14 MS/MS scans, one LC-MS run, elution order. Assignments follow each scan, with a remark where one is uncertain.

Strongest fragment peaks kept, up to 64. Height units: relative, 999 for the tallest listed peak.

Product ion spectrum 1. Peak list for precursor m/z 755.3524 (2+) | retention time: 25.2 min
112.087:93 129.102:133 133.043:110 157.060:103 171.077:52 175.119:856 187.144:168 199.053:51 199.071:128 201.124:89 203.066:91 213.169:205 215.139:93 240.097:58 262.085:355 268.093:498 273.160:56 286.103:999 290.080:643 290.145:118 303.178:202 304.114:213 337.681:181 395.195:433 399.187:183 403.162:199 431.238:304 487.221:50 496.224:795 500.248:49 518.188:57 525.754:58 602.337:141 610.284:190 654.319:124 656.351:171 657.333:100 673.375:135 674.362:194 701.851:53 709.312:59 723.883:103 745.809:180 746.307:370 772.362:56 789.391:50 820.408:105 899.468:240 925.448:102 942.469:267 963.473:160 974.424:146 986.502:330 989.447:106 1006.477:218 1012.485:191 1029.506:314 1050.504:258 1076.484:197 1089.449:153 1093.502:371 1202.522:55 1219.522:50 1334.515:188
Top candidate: DSTLSGEM[Oxidation]AK[Carbamyl]QQR
Est. probability: 0.90
Next best: none
Organism: Dreissena polymorpha
Observed mass: 1508.690 Da
Annotated peaks: y1 at 175.119 | y2 at 303.178 | y3 at 431.238 | y4 at 602.337 | y5 at 673.375 | y6 at 820.408 | y8 at 1006.477 | y9 at 1093.502 | y11^2 at 654.319 | b2 at 203.066 | b3 at 304.114 | y5-NH3 at 656.351 | y8-CH4SO at 942.469 | y8-NH3 at 989.447 | y9-CH4SO at 1029.506 | y9-NH3 at 1076.484 | b3-H2O at 286.103 | b4-H2O at 399.187 | immonium R-NH3 at 112.087

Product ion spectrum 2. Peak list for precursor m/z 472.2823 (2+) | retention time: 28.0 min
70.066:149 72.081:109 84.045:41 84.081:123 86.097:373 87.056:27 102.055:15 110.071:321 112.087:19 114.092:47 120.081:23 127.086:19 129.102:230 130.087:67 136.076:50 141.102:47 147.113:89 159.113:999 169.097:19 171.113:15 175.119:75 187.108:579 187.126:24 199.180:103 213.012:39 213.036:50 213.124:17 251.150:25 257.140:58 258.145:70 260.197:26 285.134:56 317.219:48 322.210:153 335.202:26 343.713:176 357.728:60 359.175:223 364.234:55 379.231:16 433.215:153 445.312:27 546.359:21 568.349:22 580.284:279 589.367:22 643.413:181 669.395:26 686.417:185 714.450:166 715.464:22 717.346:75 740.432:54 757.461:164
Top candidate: SVAPTK[Carbamyl]GLK
Est. probability: 0.75
Next best: none
Observed mass: 942.550 Da
Annotated peaks: y1 at 147.113 | y2 at 260.197 | y3 at 317.219 | y5 at 589.367 | y6 at 686.417 | y6^2 at 343.713 | y7 at 757.461 | y7^2 at 379.231 | b2 at 187.108 | b3 at 258.145 | y1-H2O at 129.102 | y1-NH3 at 130.087 | y6-NH3 at 669.395 | y6-NH3^2 at 335.202 | y7-NH3 at 740.432 | b2-H2O at 169.097 | a2 at 159.113 | int(VA) at 171.113 | immonium P at 70.066 | immonium V at 72.081 | immonium K-NH3 at 84.081 | immonium L/I at 86.097

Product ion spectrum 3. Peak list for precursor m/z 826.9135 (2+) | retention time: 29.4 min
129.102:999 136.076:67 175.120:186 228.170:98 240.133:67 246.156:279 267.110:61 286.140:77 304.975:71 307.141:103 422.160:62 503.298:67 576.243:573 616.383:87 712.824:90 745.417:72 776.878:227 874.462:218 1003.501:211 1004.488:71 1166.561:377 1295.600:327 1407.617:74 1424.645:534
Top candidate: VKEEYEEELKEAR isolated at M+1
Est. probability: 0.99
Next best: none
Organism: Dreissena polymorpha
Observed mass: 1651.812 Da (M+1 peak)
Annotated peaks: y1 at 175.120 | y2 at 246.156 | y4 at 503.298 | y5 at 616.383 | y6 at 745.417 | y7 at 874.462 | y8 at 1003.501 | y9 at 1166.561 | y10 at 1295.600 | y11 at 1424.645 | y11^2 at 712.824 | y12^2 at 776.878 | b2 at 228.170 | y11-NH3 at 1407.617 | immonium Y at 136.076

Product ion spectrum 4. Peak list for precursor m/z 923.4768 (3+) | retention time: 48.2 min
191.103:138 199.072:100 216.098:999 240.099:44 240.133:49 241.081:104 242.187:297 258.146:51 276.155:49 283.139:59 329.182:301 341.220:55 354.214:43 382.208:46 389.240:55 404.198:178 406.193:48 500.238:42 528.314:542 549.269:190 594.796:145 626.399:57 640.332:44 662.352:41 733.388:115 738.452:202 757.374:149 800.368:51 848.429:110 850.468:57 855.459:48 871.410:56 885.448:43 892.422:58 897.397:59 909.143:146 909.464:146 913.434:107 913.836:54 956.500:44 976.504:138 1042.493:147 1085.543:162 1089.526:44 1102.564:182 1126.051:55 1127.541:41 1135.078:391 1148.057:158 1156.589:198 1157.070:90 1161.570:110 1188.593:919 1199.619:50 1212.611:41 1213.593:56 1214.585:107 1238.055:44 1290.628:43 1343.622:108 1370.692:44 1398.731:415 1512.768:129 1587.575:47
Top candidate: SQLKPTATEEK[Carbamyl]NPLPDKDAIC[Carbamidomethyl]LEK
Est. probability: 0.80
Next best: SQLK[Carbamyl]PTATEEKNPLPDKDAIC[Carbamidomethyl]LEK, probability 0.10
The doubt is over which residue is modified.
Organism: Dreissena polymorpha
Observed mass: 2767.409 Da
Annotated peaks (best match): y2 at 276.155 | y3 at 389.240 | y4 at 549.269 | y5 at 662.352 | y6 at 733.388 | y7 at 848.429 | y8 at 976.504 | y10 at 1188.593 | y10^2 at 594.796 | y12 at 1398.731 | y13 at 1512.768 | y20^2 at 1156.589 | b2 at 216.098 | b3 at 329.182 | b9 at 956.500 | b10 at 1085.543 | b12 at 1370.692 | y2-H2O at 258.146 | y20-NH3^2 at 1148.057 | b2-NH3 at 199.072 | int(LK) at 242.187 | int(PTATE) at 500.238 | int(PDKDAI) at 640.332

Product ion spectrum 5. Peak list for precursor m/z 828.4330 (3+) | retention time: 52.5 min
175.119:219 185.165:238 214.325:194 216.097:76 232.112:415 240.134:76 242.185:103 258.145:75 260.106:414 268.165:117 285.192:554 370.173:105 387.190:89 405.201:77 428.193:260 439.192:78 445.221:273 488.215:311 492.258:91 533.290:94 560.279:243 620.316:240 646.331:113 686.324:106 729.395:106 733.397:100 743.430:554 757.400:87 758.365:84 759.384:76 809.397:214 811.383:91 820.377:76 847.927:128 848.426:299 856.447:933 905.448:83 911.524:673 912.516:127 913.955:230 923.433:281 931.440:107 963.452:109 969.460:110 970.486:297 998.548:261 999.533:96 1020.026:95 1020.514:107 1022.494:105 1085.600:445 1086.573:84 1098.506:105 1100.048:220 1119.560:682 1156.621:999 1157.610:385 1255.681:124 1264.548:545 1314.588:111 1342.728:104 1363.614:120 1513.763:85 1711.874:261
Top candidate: LK[Carbamyl]C[Carbamidomethyl]VLDPTGNSVASSPAPIKEEK
Est. probability: 0.90
Next best: none
Observed mass: 2482.277 Da
Annotated peaks: y3 at 405.201 | y4 at 533.290 | y6 at 743.430 | y8 at 911.524 | y9 at 998.548 | y10 at 1085.600 | y11 at 1156.621 | y12 at 1255.681 | y13 at 1342.728 | y15 at 1513.763 | y15^2 at 757.400 | y17 at 1711.874 | y17^2 at 856.447 | y18^2 at 913.955 | y20^2 at 1020.026 | y21^2 at 1100.048 | b2 at 285.192 | b3 at 445.221 | b8 at 970.486 | y2-H2O at 258.145 | y3-H2O at 387.190 | y17-NH3^2 at 847.927 | y18-NH3^2 at 905.448 | b2-NH3 at 268.165 | b3-NH3 at 428.193 | int(C[Carbamidomethyl]V-CO) at 232.112 | int(IK) at 242.185 | int(C[Carbamidomethyl]V) at 260.106 | int(PTGN) at 370.173 | int(C[Carbamidomethyl]VLD) at 488.215

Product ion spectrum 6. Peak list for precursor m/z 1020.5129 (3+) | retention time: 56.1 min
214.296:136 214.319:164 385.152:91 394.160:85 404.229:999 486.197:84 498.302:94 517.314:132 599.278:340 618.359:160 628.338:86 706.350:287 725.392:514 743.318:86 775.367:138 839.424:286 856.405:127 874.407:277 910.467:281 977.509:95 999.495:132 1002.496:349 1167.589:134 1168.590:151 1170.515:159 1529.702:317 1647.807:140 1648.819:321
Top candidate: IRLDHGGEVLEVDEDDVEKANPPQLDR isolated at M+1
Est. probability: 0.90
Next best: none
Organism: Dreissena polymorpha
Observed mass: 3058.517 Da (M+1 peak)
Annotated peaks: y5 at 628.338 | y6 at 725.392 | y7 at 839.424 | y8 at 910.467 | y10 at 1167.589 | b4 at 498.302 | b9 at 977.509 | y10 13C at 1168.590

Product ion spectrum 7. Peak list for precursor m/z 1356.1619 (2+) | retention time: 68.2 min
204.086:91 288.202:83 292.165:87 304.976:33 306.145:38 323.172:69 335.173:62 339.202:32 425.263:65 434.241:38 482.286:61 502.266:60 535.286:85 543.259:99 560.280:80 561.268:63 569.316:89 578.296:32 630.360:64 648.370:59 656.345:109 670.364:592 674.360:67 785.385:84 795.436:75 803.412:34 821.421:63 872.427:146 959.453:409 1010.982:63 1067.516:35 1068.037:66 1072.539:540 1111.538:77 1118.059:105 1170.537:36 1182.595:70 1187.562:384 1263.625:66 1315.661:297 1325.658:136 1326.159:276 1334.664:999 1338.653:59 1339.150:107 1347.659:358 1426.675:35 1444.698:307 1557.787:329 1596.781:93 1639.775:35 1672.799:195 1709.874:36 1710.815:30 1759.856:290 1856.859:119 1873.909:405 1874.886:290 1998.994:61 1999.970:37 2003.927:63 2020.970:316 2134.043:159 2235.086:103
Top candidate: AAYK[Carbamyl]TLFNSDIEKDISSDTSGHLR
Est. probability: 0.90
Next best: none
Organism: Dreissena polymorpha
Observed mass: 2710.309 Da
Annotated peaks: y2 at 288.202 | y3 at 425.263 | y4 at 482.286 | y5 at 569.316 | y6 at 670.364 | y7 at 785.385 | y8 at 872.427 | y9 at 959.453 | y10 at 1072.539 | y11 at 1187.562 | y12 at 1315.661 | y13 at 1444.698 | y14 at 1557.787 | y15 at 1672.799 | y16 at 1759.856 | y17 at 1873.909 | y18 at 2020.970 | y18^2 at 1010.982 | y19 at 2134.043 | y19^2 at 1067.516 | y20 at 2235.086 | y20^2 at 1118.059 | b3 at 306.145 | b5 at 578.296 | b14 at 1639.775 | y11-NH3 at 1170.537 | y13-H2O at 1426.675 | y17-NH3 at 1856.859 | y18-NH3 at 2003.927 | b5-H2O at 560.280 | b5-NH3 at 561.268 | b6-NH3 at 674.360 | b7-NH3 at 821.421 | parent-NH3^2 at 1347.659 | int(YK[Carbamyl]) at 335.173

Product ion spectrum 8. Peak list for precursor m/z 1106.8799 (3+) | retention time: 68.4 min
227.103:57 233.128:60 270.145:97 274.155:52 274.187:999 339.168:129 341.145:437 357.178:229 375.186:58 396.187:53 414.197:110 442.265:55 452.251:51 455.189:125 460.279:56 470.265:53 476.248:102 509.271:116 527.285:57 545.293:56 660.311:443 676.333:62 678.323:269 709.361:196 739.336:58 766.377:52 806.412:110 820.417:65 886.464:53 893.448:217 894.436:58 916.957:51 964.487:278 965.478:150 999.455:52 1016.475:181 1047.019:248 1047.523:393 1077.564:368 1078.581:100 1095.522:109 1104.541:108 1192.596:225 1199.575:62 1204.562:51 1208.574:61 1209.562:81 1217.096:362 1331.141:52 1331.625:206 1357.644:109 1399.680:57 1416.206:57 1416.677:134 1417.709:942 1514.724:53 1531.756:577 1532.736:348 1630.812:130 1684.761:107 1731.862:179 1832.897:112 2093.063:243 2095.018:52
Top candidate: LSSSIGINNPENPYTTVNPQDIASKW[Oxidation]SDVR
Est. probability: 0.90
Next best: none
Organism: Dreissena polymorpha
Observed mass: 3317.618 Da
Annotated peaks: y2 at 274.187 | y4 at 476.248 | y5 at 678.323 | y6 at 806.412 | y7 at 893.448 | y8 at 964.487 | y9 at 1077.564 | y10 at 1192.596 | y12 at 1417.709 | y12^2 at 709.361 | y13 at 1531.756 | y13^2 at 766.377 | y14 at 1630.812 | y15 at 1731.862 | y16 at 1832.897 | y16^2 at 916.957 | y18 at 2093.063 | y18^2 at 1047.019 | y21^2 at 1217.096 | y23^2 at 1331.141 | y25^2 at 1416.206 | b4 at 375.186 | b6 at 545.293 | b9 at 886.464 | y5-H2O at 660.311 | y12-H2O at 1399.680 | y13-NH3 at 1514.724 | b3-H2O at 270.145 | b4-H2O at 357.178 | b5-H2O at 470.265 | b6-H2O at 527.285 | b11-NH3 at 1095.522 | b12-H2O at 1208.574 | b12-NH3 at 1209.562 | int(PE) at 227.103 | int(NPE) at 341.145 | int(NNPE) at 455.189 | int(PYTTVN) at 676.333 | y18^2 13C at 1047.523

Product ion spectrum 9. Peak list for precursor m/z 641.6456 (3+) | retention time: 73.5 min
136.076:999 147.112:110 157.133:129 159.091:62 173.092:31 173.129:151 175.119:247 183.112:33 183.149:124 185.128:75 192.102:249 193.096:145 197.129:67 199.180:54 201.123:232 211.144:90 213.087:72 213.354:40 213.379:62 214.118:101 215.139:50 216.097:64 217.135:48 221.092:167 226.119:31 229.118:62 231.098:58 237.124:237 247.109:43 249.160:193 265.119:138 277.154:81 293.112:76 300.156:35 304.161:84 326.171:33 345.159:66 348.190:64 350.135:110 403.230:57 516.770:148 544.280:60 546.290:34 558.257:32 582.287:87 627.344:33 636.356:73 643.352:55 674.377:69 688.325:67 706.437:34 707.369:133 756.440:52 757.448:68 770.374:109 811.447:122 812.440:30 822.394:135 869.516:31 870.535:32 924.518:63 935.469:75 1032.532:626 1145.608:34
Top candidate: YTYGYEIPIDMLC[Carbamidomethyl]KR isolated at M+1
Est. probability: 0.99
Next best: none
Organism: Dreissena polymorpha
Observed mass: 1921.915 Da (M+1 peak)
Annotated peaks: y1 at 175.119 | y5 at 707.369 | y6 at 822.394 | y7 at 935.469 | y8 at 1032.532 | y8^2 at 516.770 | y9 at 1145.608 | b2 at 265.119 | b2-H2O at 247.109 | a2 at 237.124 | int(IP-CO) at 183.149 | int(YG-CO) at 193.096 | int(ID-CO) at 201.123 | int(IP) at 211.144 | int(YG) at 221.092 | int(ID) at 229.118 | int(YE) at 293.112 | int(PID) at 326.171 | int(GYE) at 350.135 | immonium Y at 136.076

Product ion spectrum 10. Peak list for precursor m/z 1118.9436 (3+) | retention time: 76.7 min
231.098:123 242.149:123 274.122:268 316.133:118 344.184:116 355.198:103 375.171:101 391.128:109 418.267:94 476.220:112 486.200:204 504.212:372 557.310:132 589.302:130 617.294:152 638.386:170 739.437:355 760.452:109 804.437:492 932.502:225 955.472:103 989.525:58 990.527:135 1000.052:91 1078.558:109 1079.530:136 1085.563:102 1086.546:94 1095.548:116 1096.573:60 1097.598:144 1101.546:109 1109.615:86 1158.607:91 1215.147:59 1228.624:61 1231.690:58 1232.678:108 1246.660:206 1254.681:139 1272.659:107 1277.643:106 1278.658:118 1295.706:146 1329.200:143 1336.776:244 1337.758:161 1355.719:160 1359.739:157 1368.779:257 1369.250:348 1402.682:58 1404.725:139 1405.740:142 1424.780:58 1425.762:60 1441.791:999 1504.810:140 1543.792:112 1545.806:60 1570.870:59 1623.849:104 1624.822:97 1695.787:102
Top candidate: LC[Carbamidomethyl]TEIPEKLGLTPAM[Oxidation]LKPLIENDTLESAIK isolated at M+1
Est. probability: 0.90
Next best: none
Observed mass: 3353.809 Da (M+1 peak)
Annotated peaks: y4 at 418.267 | y9 at 990.527 | y14 at 1570.870 | y18^2 at 1000.052 | y25^2 at 1369.250 | b2 at 274.122 | b3 at 375.171 | b4 at 504.212 | b5 at 617.294 | b11 at 1254.681 | b12 at 1355.719 | y10-H2O at 1101.546 | y13-H2O at 1424.780 | y13-NH3 at 1425.762 | b4-H2O at 486.200 | b20-NH3^2 at 1109.615 | a4 at 476.220 | a5 at 589.302 | int(PAM[Oxidation]) at 316.133 | int(TEI) at 344.184 | int(PEK) at 355.198 | int(C[Carbamidomethyl]TE) at 391.128 | int(PAM[Oxidation]LK) at 557.310 | int(PEKLGL) at 638.386

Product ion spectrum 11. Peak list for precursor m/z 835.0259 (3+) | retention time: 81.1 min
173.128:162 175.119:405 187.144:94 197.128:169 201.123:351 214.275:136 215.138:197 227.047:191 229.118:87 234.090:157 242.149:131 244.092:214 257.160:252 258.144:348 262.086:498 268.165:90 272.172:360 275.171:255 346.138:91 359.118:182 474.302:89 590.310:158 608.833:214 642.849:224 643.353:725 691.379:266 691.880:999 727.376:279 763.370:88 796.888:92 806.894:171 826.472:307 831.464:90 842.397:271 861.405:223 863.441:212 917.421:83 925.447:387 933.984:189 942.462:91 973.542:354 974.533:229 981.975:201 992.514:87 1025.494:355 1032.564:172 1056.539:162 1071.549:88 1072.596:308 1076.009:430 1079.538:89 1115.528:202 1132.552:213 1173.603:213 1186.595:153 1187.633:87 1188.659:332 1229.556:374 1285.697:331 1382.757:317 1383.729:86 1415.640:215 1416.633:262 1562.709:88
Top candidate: TC[Carbamidomethyl]NEDFTAFWNC[Carbamidomethyl]LDHSLDQK isolated at M+2
Est. probability: 0.90
Next best: none
Organism: Dreissena polymorpha
Observed mass: 2502.056 Da (M+2 peak)
Annotated peaks: y2 at 275.171 | y5 at 590.310 | y6 at 727.376 | y7 at 842.397 | y9 at 1115.528 | y10 at 1229.556 | y11 at 1415.640 | y12 at 1562.709 | b2 at 262.086 | y2-H2O at 257.160 | y2-NH3 at 258.144 | a2 at 234.090 | y11 13C at 1416.633

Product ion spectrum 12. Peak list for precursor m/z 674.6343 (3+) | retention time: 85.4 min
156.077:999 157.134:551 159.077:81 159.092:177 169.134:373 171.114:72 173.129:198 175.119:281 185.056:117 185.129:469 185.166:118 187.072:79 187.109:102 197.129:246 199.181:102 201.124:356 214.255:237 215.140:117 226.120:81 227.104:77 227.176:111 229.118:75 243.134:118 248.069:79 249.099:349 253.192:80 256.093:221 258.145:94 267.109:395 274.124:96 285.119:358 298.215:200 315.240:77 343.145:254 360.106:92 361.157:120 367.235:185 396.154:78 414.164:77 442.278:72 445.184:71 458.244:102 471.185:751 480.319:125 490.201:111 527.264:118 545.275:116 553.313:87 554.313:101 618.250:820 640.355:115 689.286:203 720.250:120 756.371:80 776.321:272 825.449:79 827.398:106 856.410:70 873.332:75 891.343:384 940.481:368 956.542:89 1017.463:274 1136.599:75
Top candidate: ALIC[Carbamidomethyl]SIEDDIDSAFGEEH isolated at M+1
Est. probability: 0.99
Next best: none
Organism: Dreissena polymorpha
Observed mass: 2020.881 Da (M+1 peak)
Annotated peaks: y1 at 156.077 | y2 at 285.119 | y3 at 414.164 | y4 at 471.185 | y5 at 618.250 | y6 at 689.286 | y7 at 776.321 | y8 at 891.343 | b2 at 185.129 | b3 at 298.215 | b4 at 458.244 | b5 at 545.275 | b9 at 1017.463 | y2-H2O at 267.109 | y3-H2O at 396.154 | y8-H2O at 873.332 | b5-H2O at 527.264 | b6-H2O at 640.355 | a2 at 157.134 | int(SA) at 159.077 | int(SI-CO) at 173.129 | int(GE) at 187.072 | int(LI-CO) at 199.181 | int(SI) at 201.124 | int(IE-CO) at 215.140 | int(LI) at 227.176 | int(DI) at 229.118 | int(IE) at 243.134 | int(C[Carbamidomethyl]S) at 248.069 | int(IC[Carbamidomethyl]) at 274.124 | int(IC[Carbamidomethyl]S-H2O) at 343.145 | int(EDD) at 360.106 | int(IC[Carbamidomethyl]S) at 361.157 | int(C[Carbamidomethyl]SIE) at 490.201

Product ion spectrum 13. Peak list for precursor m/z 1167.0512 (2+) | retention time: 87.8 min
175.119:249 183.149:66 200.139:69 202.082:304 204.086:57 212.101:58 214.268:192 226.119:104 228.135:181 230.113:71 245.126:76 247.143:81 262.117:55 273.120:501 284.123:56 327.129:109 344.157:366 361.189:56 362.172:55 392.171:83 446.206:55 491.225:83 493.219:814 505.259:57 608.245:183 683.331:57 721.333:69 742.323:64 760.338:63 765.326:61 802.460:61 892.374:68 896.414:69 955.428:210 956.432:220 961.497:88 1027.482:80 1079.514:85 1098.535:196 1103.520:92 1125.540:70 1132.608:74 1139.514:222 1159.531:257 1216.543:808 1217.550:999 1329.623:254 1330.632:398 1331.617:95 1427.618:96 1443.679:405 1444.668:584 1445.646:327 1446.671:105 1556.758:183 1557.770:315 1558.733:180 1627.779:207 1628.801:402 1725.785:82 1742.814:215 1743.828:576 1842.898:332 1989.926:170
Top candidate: NSAAFVDALNLGGFSFLDTGC[Carbamidomethyl]R isolated at M+1
Est. probability: 0.20
Next best: NSAAFVDALN[Deamidated]LGGFSFLDTGC[Carbamidomethyl]R, probability 0.20
Deamidation and a 13C precursor both add about 1 Da.
Observed mass: 2332.088 Da (M+1 peak)
Annotated peaks (best match): y1 at 175.119 | y3 at 392.171 | y4 at 493.219 | y5 at 608.245 | y6 at 721.333 | y8 at 955.428 | y10 at 1159.531 | y11 at 1216.543 | y12 at 1329.623 | y13 at 1443.679 | y14 at 1556.758 | y15 at 1627.779 | y16 at 1742.814 | b2 at 202.082 | b3 at 273.120 | b4 at 344.157 | b5 at 491.225 | y16-NH3 at 1725.785 | b4-NH3 at 327.129 | a3 at 245.126 | int(LN-CO) at 200.139 | int(SAA-H2O) at 212.101 | int(LN) at 228.135 | int(SAA) at 230.113 | int(FV) at 247.143 | int(GGF) at 262.117 | int(FVD) at 362.172 | y8 13C at 956.432 | y11 13C at 1217.550 | y12 13C at 1330.632 | y14 13C at 1557.770 | y16 13C at 1743.828

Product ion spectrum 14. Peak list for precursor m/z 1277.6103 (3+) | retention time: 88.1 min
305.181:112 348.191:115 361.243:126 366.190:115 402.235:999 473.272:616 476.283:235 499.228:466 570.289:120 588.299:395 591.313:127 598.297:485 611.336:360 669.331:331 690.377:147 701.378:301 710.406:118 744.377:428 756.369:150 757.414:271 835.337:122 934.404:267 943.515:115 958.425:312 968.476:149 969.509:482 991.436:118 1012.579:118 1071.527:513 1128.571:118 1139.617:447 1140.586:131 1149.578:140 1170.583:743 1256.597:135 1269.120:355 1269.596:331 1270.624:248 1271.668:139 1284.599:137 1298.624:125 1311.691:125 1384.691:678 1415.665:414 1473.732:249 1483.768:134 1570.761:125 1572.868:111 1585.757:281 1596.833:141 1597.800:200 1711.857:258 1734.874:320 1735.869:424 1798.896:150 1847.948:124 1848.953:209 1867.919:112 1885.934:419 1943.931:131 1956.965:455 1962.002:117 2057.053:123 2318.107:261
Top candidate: TVKFDVYDWDSDGSHDIIGGFTTTVQ[Deamidated]ELIDAPTGK isolated at M+2
Est. probability: 0.75
Next best: TVKFDVYDWDSDGSHDIIGGFTTTVQELIDAPTGK isolated at M+3, probability 0.15
Deamidation and a 13C precursor both add about 1 Da.
Organism: Dreissena polymorpha
Observed mass: 3829.809 Da (M+2 peak)
Annotated peaks (best match): y3 at 305.181 | y4 at 402.235 | y5 at 473.272 | y6 at 588.299 | y7 at 701.378 | y9 at 943.515 | y17 at 1735.869 | y18 at 1848.953 | b4 at 476.283 | b5 at 591.313 | b6 at 690.377 | b8 at 968.476 | b10 at 1269.596 | b16^2 at 934.404 | y6-H2O at 570.289 | y23-H2O^2 at 1170.583

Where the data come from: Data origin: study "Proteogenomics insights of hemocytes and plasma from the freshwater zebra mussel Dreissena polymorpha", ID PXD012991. Organism of origin: Dreissena polymorpha. Proteolysis: trypsin. Data were collected on Q Exactive.